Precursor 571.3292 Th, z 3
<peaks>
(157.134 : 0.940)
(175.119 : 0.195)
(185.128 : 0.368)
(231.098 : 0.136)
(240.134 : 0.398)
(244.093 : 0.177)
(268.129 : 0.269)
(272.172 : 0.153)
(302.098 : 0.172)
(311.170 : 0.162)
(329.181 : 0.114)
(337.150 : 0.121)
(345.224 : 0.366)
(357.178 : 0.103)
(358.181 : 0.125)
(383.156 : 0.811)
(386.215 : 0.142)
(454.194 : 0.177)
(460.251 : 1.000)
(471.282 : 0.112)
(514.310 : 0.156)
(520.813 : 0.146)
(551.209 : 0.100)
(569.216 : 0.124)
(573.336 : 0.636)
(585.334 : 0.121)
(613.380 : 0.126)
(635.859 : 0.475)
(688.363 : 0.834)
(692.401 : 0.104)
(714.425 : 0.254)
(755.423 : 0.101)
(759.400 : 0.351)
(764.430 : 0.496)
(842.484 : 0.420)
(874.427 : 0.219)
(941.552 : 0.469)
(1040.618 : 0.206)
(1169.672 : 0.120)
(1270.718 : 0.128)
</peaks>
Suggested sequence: ALGSITEVVQTVKNPR
Confidence: 99%
Runners-up: none close
Mods: none
Bonds covered: 13 of 15
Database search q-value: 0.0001
Observed mass: 1710.966 Da
Peak annotations: a(2) at 157.134; y(1) at 175.119; b(2) at 185.128; internal-TE at 231.098; y(2) at 272.172; b(4)-H2O at 311.170; b(4) at 329.181; y(3) at 386.215; y(8)^2 at 471.282; y(4) at 514.310; y(9)^2 at 520.813; y(10)^2 at 585.334; y(5) at 613.380; y(11)^2 at 635.859; y(12)^2 at 692.401; y(6) at 714.425; y(14)-H2O^2 at 755.423; y(14)^2 at 764.430; y(7) at 842.484; y(8) at 941.552; y(9) at 1040.618; y(10) at 1169.672; y(11) at 1270.718

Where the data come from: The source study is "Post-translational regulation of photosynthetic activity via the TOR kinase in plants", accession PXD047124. Organism of origin: Nicotiana benthamiana. Protease for the digest: trypsin. Spectra from Q Exactive, fragmentation method HCD.